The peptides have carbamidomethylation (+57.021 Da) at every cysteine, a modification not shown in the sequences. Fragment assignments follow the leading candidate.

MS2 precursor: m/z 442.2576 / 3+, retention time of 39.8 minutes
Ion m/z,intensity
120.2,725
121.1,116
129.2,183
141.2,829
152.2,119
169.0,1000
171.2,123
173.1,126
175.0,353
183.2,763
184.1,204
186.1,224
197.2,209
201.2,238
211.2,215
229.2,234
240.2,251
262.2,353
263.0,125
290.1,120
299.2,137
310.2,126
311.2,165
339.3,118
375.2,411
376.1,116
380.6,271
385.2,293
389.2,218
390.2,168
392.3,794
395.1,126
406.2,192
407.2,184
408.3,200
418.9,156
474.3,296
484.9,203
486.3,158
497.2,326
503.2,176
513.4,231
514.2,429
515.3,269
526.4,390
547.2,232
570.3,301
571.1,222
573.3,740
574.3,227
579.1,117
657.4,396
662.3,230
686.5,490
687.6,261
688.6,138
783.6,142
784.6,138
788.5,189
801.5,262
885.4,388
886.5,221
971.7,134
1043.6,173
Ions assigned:
y2 +DK: 262.2
y4 +LK: 503.2
y7 +NAL: 801.5
y9 +AV: 971.7
y11++ +PA: 570.3
y12+++ +N: 418.9
b2 +AN: 186.1
y1-H2O: 129.2
b5-NH3: 408.3
y9++ or y4-NH3: 486.3
Putative IDs:
  ANPAAVNALLKDK, probability 99%
Molecular formula: C58H101N17O18; Calculated mass: 1323.7510 Da; Intensity explained: 12%; Cleavages seen: 6 of 12; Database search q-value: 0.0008; Order not fixed by the main ion series: P3-A4, A5-V6, N7-L9, L10-K11, D12-K13

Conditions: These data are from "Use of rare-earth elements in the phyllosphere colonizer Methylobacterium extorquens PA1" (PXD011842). The sample was sourced from Methylorubrum extorquens PA1. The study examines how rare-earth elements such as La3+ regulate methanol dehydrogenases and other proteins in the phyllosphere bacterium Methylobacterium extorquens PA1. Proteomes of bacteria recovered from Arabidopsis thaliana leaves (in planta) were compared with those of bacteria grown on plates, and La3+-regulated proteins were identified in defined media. Recorded for this sample: strain: PA1; material: bacterial cells. The proteins underwent trypsin digestion. Mass spectrometer Orbitrap Fusion, fragmentation HCD. Fragment tolerance: 0.5 m/z.